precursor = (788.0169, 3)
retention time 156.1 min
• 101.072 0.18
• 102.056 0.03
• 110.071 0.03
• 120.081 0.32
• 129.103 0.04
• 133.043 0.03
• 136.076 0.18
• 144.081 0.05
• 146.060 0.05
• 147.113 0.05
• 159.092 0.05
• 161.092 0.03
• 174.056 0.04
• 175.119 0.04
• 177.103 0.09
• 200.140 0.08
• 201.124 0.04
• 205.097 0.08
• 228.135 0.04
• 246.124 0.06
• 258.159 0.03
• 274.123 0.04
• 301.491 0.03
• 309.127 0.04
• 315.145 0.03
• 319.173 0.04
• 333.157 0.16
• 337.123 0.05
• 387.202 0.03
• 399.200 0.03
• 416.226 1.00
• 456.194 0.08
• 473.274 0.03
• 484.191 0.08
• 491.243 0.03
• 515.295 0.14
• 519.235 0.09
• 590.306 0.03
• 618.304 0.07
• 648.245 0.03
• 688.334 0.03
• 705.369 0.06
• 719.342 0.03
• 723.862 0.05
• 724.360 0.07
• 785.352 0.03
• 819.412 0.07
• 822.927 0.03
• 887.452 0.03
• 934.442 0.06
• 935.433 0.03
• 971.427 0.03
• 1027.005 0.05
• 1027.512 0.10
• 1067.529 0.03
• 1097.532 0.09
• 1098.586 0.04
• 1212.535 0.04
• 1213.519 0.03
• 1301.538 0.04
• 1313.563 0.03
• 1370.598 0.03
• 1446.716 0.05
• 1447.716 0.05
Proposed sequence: GFQWVTGDTGTDYDNW(+3.99)VPSGR
Confidence: 0.90
Other candidates: none close
Molecular formula: C104H144N28O36
Calculated mass: 2361.0298 Da
Organism: Gallus gallus
Order not shown by the fragments: G1-F2, T6-T9, G10-T11, D12-Y13, S19-G20
Assigned peaks: imm Q (101.07); imm F (120.08); imm Y (136.08); imm W (159.09); y1 (175.12); a2 (177.10); int(VT) (201.12); b2 (205.10); b3-H2O (315.15); y3 (319.17); b3 (333.16); int(WVT) (387.20); y4-NH3 (399.20); y4 (416.23); a4 (491.24); y5 (515.30); b4 (519.24); a5 (590.31); b5 (618.30); y6 (705.37); y7 (819.41); y8 (934.44); y10 (1212.54); y12 (1370.60)

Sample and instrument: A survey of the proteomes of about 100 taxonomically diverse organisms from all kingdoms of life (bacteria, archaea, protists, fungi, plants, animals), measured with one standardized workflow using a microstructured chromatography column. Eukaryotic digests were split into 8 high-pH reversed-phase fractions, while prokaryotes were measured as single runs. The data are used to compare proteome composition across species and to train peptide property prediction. Experimental condition: organism: Gallus gallus; fraction: high-pH fraction 7. Digestion of the proteins employed trypsin. Instrument and fragmentation method: Q Exactive, HCD.